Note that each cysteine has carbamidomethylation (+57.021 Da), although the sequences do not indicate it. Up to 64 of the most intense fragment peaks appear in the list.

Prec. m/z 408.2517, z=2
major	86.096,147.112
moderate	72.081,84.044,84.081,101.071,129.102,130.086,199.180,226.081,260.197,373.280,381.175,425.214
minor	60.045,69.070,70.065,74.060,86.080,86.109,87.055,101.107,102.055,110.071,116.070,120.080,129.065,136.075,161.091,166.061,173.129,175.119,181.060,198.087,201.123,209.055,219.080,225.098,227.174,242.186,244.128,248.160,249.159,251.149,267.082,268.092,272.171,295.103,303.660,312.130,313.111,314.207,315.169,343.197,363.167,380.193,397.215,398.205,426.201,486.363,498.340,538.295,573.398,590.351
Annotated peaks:
147.112  y1+ +K
260.197  y2+ +L
373.280  y3+ +I
486.363  y4+ +L
573.398  y5+ +S
129.102  y1-H2O+
130.086  y1-NH3+
242.186  y2-H2O+
225.098  b2-H2O+
226.081  b2-NH3+
312.130  b3-H2O+
313.111  b3-NH3+
425.214  b4-H2O+
426.201  b4-NH3+
538.295  b5-H2O+
101.071  a1+
173.129  internal SL-CO
199.180  internal LI-CO
201.123  internal SL
227.174  internal LI
314.207  internal SLI
60.045  immonium S
84.044  immonium Q-NH3
84.081  immonium K-NH3
86.096  immonium L/I
87.055  immonium N
101.107  immonium K
Possible peptides:
  QNSLILK, 0.98
Mods: none | Elemental formula: C36H66N10O11 | Precursor error: -2.9 ppm | Bond coverage: 5 of 6 | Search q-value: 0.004 | Neutral mass: 814.489 Da | Order taken from the database: Q1-N2

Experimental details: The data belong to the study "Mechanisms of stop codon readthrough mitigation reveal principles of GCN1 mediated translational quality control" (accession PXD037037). Species in the dataset: Caenorhabditis elegans and Homo sapiens. The peptides result from digestion with trypsin. Run on Q Exactive HF, fragmented with HCD.